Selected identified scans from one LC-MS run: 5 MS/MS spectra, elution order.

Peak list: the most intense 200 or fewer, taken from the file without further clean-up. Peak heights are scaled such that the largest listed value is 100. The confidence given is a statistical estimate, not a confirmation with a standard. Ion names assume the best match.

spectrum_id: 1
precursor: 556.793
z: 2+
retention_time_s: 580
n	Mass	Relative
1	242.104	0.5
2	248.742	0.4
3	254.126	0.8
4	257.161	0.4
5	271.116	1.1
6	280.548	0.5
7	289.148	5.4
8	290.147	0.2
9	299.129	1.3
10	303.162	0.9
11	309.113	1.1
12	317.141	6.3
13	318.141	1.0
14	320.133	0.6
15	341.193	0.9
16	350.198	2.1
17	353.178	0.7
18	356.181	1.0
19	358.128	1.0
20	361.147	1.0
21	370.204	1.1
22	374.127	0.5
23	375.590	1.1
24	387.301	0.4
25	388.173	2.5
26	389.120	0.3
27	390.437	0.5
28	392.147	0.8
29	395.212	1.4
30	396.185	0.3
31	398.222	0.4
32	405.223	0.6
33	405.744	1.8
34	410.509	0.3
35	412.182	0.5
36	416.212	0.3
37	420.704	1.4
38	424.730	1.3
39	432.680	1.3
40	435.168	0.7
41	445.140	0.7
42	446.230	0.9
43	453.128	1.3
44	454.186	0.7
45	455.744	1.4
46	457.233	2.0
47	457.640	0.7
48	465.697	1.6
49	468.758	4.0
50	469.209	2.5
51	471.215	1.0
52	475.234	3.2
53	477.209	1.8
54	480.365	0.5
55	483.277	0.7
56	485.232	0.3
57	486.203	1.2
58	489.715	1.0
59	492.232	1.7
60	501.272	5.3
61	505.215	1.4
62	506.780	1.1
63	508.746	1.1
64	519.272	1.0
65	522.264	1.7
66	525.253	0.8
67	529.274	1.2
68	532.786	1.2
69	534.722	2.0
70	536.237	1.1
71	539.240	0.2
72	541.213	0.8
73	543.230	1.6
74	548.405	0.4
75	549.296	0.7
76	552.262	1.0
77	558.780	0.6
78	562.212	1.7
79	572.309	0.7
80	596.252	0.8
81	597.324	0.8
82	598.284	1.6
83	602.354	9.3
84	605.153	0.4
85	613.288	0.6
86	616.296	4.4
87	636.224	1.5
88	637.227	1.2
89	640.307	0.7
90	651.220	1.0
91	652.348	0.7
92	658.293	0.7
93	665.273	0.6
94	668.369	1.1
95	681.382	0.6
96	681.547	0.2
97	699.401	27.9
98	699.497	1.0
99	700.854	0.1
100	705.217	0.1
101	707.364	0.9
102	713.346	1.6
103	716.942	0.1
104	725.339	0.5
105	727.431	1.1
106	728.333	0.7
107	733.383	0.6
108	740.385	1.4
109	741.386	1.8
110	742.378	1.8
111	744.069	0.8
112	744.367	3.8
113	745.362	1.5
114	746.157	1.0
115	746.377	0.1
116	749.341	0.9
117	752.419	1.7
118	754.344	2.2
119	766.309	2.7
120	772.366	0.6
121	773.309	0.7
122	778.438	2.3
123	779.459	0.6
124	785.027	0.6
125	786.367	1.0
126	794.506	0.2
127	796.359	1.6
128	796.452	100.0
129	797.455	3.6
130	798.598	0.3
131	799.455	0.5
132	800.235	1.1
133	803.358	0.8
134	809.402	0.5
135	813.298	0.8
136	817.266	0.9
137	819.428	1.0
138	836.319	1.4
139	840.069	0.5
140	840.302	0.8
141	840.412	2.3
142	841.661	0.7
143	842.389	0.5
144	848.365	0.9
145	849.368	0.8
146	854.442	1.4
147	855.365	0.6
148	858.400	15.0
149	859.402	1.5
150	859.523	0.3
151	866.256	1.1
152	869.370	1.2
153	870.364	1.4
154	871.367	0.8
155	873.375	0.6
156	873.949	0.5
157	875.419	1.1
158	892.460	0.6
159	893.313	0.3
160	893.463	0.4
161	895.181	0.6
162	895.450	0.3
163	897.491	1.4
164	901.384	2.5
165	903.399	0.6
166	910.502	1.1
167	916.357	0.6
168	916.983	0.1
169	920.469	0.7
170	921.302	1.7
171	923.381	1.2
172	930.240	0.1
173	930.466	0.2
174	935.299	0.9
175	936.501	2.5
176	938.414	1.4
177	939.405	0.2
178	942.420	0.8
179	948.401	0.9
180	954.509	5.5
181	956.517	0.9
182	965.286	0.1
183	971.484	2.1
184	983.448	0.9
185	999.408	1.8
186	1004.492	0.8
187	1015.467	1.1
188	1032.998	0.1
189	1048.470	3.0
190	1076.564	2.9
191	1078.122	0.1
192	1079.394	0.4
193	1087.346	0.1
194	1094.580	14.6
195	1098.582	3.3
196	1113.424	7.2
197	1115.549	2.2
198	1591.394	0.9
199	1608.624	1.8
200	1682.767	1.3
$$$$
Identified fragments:
mz,ion
602.354,y6
699.401,y7
350.198,y7²⁺
796.452,y8
897.491,y9
954.509,y10
317.141,b4
681.382,y7-H2O
341.193,y7-H2O²⁺
778.438,y8-H2O
936.501,y10-H2O
468.758,y10-H2O²⁺
299.129,b4-H2O
396.185,b5-H2O
289.148,a4
353.178,internal GTPP
549.296,internal PPPTGV
318.141,b4 isotope
797.455,y8 isotope
Candidate: SAGTPPPTGVTK, 0.90
Monoisotopic mass: 1111.5873 Da; Explained intensity: 44%; Residues the ladder does not order: S1-A2, P7-K12

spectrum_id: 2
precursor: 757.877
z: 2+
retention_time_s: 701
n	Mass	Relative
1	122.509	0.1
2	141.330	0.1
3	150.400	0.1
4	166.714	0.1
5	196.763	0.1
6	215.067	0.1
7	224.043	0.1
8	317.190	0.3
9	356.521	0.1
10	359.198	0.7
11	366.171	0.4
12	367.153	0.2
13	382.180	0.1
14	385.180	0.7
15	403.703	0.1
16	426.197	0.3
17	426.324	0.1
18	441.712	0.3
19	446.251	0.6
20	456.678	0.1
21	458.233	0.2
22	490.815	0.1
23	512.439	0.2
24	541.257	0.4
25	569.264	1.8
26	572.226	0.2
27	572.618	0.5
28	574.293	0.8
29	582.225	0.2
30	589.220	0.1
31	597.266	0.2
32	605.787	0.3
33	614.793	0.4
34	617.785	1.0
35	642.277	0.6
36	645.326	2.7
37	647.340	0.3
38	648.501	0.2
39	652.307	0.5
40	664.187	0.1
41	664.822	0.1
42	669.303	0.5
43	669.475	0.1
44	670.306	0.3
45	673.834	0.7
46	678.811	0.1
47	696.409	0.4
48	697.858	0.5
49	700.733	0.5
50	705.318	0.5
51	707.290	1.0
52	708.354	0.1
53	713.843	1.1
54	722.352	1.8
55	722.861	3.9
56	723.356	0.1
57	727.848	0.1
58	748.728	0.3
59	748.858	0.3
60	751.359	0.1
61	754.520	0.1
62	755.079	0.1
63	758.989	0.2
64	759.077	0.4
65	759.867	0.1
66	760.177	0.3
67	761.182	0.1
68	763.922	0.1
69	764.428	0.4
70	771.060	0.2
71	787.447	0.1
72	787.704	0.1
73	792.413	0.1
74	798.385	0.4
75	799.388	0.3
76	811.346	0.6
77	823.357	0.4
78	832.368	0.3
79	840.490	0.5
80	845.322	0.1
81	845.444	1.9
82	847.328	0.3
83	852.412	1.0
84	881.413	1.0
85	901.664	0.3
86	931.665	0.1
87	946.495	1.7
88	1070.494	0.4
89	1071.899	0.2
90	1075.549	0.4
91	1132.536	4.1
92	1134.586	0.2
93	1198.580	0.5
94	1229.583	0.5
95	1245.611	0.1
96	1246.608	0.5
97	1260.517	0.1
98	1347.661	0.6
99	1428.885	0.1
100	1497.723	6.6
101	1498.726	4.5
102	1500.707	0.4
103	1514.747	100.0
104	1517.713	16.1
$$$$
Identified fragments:
mz,ion
317.190,y3
574.293,y5
645.326,y6
845.444,y8
946.495,y9
1245.611,y12
673.834,y13²⁺
722.352,y14²⁺
569.264,b6
1070.494,b11
1198.580,b12
614.793,y12-NH3²⁺
664.822,y13-H2O²⁺
713.843,y14-NH3²⁺
366.171,b4-H2O
367.153,b4-NH3
652.307,b7-H2O
852.412,b9-H2O
1514.747,parent
Candidate: APTNGQTSIAEQAAR, 0.90
Monoisotopic mass: 1513.7485 Da; Explained intensity: 67%; Residues the ladder does not order: N4-Q6, S8-I9, A13-R15

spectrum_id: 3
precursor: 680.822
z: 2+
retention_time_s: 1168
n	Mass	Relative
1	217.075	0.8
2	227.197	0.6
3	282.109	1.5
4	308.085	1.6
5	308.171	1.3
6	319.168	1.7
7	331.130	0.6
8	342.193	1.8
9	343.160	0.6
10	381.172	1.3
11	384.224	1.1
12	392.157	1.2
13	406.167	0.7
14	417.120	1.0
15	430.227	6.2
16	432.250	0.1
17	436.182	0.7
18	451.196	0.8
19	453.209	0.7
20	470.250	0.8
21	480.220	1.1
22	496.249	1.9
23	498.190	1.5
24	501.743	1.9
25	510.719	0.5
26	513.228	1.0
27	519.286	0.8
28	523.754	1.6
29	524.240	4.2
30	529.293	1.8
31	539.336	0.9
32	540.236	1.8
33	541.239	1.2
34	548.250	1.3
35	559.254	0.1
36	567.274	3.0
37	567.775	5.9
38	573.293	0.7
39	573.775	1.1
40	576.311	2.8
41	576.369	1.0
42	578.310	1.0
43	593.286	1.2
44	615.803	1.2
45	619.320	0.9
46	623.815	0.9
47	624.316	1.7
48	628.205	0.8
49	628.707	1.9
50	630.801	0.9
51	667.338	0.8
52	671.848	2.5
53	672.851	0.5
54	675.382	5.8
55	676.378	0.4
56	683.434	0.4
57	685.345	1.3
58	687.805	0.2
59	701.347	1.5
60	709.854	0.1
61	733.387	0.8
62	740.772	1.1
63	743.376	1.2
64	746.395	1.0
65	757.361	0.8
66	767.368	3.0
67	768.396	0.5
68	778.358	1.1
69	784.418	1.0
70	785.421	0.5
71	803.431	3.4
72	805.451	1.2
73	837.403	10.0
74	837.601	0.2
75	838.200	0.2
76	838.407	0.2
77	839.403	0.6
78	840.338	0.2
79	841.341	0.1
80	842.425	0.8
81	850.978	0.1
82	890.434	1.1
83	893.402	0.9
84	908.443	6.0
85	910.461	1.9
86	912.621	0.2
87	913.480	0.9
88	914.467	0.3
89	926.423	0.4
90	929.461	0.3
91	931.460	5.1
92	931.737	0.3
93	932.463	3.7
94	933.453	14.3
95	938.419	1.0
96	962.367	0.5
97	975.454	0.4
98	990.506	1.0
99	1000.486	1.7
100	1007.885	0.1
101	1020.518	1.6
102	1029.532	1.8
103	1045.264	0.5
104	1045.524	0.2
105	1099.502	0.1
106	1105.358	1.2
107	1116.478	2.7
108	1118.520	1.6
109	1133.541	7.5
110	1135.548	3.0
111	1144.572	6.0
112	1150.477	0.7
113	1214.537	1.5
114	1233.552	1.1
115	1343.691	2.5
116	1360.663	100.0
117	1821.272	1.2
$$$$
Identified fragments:
mz,ion
430.227,y4
593.286,y5
837.403,y7
908.443,y8
1144.572,y10
453.209,b4
524.240,b5
1099.502,b10
1214.537,b11
890.434,y8-H2O
496.249,a5
838.407,y7 isotope
Candidate: TDVHAPFYPADK, 0.90
Monoisotopic mass: 1359.6459 Da; Explained intensity: 14%; Residues the ladder does not order: T1-D2, V3-H4, P6-F7, P9-A10

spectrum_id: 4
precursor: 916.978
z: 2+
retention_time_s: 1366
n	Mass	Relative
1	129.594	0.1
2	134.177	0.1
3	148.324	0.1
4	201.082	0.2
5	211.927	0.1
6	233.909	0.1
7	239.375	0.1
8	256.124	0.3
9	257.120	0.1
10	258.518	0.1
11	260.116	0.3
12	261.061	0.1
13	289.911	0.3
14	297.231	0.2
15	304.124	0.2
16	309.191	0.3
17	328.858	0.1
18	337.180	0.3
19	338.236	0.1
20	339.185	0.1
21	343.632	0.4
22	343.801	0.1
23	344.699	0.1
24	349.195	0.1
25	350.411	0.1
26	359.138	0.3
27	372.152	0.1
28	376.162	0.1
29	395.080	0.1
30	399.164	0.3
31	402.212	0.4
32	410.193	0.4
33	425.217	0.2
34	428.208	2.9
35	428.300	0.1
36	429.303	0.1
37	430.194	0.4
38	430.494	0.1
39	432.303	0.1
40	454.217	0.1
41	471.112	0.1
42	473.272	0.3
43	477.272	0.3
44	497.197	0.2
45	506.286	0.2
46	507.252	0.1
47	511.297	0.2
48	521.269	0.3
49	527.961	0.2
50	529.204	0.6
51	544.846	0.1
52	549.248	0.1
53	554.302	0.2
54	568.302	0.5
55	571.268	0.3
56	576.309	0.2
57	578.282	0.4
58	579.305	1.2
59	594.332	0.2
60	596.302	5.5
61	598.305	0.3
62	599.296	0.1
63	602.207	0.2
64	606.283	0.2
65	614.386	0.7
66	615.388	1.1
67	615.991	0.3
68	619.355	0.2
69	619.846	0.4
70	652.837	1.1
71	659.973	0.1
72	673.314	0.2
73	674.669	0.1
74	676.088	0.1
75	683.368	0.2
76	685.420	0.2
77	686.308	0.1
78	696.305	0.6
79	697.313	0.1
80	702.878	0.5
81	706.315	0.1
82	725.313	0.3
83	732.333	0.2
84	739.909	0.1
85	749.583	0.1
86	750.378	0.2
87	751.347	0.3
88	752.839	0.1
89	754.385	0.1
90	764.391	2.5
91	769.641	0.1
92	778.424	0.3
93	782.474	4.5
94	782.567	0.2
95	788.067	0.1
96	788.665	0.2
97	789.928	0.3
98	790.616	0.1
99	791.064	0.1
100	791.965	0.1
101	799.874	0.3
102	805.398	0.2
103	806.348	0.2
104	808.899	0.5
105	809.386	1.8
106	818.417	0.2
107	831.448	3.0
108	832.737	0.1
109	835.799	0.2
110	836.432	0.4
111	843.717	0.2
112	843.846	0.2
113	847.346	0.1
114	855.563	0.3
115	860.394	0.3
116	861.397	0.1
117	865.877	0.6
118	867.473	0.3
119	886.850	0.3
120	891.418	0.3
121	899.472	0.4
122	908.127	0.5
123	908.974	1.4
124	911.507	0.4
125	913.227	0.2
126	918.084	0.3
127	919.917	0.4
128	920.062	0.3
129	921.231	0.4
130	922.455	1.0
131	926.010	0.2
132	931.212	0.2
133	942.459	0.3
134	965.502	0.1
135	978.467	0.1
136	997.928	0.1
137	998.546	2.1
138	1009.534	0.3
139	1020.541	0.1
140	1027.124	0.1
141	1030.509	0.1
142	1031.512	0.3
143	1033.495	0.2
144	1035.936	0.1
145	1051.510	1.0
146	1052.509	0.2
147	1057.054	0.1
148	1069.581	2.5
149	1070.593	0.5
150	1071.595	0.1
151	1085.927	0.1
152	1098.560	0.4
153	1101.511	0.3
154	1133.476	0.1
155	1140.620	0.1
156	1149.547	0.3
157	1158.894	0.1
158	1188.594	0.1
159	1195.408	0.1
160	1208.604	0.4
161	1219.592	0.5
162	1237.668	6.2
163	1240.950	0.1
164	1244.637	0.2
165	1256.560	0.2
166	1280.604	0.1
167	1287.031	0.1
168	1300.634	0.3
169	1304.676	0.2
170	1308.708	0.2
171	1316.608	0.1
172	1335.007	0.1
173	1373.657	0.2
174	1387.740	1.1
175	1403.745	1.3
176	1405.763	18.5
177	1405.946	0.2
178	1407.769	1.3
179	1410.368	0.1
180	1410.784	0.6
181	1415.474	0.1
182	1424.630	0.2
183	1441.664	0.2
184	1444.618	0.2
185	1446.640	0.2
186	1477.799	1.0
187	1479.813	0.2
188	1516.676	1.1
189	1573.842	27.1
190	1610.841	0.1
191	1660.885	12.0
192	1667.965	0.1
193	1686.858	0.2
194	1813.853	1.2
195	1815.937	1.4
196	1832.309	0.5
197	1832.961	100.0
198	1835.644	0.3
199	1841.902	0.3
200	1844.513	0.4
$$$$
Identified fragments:
mz,ion
614.386,y6
685.420,y7
782.474,y8
911.507,y9
998.546,y10
1069.581,y11
1140.620,y12
1237.668,y13
1308.708,y14
1405.763,y15
1573.842,y17
1660.885,y18
428.208,b5
596.302,b7
764.391,b9
922.455,b11
1051.510,b12
1219.592,b14
1686.858,b19
1387.740,y15-H2O
778.424,y17-H2O²⁺
507.252,b6-H2O
578.282,b7-H2O
1033.495,b12-H2O
568.302,a7
1832.961,parent
1052.509,b12 isotope
1070.593,y11 isotope
1071.595,y11 2nd isotope
Candidate: TASPAPAPAASEPAPSLVAK, 0.90
Monoisotopic mass: 1831.9680 Da; Explained intensity: 80%; Residues the ladder does not order: T1-A2, P4-A5, P15-A19

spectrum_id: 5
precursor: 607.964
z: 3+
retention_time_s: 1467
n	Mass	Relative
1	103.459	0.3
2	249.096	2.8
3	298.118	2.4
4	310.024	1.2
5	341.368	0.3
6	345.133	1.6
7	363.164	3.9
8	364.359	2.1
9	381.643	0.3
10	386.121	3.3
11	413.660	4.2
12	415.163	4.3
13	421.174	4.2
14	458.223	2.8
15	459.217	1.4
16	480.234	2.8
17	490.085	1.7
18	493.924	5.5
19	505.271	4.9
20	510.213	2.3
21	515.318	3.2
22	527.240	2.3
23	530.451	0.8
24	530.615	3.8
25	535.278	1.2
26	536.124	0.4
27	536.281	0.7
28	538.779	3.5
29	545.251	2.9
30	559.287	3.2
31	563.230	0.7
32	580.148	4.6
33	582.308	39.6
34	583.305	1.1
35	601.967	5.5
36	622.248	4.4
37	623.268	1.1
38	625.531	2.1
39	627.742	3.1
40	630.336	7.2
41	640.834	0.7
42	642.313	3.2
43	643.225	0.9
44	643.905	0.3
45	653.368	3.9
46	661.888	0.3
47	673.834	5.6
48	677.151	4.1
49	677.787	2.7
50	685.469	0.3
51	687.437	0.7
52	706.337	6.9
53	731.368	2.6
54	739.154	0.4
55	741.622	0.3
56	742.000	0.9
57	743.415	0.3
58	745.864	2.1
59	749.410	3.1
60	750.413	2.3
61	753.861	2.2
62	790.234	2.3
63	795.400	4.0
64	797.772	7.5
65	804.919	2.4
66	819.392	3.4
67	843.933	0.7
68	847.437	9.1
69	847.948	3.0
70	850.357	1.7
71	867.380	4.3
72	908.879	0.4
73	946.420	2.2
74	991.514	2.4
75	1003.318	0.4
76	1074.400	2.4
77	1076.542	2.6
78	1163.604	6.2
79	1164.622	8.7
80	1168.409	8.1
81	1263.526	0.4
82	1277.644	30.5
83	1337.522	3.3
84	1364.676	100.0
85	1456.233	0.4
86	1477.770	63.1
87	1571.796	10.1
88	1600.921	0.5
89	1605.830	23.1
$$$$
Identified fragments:
mz,ion
515.318,y4
505.271,y8²⁺
1163.604,y10
582.308,y10²⁺
1277.644,y11
1364.676,y12
1477.770,y13
1605.830,y14
345.133,b3
458.223,b4
545.251,b5
991.514,y8-H2O
630.336,y11-H2O²⁺
673.834,y12-H2O²⁺
527.240,b5-H2O
601.967,parent-H2O³⁺
Candidate: ESQLSNPGEHLDQIVR, 0.90
Monoisotopic mass: 1820.9017 Da; Explained intensity: 61%; Residues the ladder does not order: E1-S2, P7-G8, E9-D12, Q13-R16

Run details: The sample derives from Periconia digitata. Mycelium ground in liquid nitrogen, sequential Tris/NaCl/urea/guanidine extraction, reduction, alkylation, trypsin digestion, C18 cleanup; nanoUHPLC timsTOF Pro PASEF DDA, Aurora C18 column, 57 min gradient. Conditions of this sample: strain: Y3 (CNCM I-4278); material: mycelium. The peptides come from proteins digested with trypsin. Instrument: timsTOF Pro.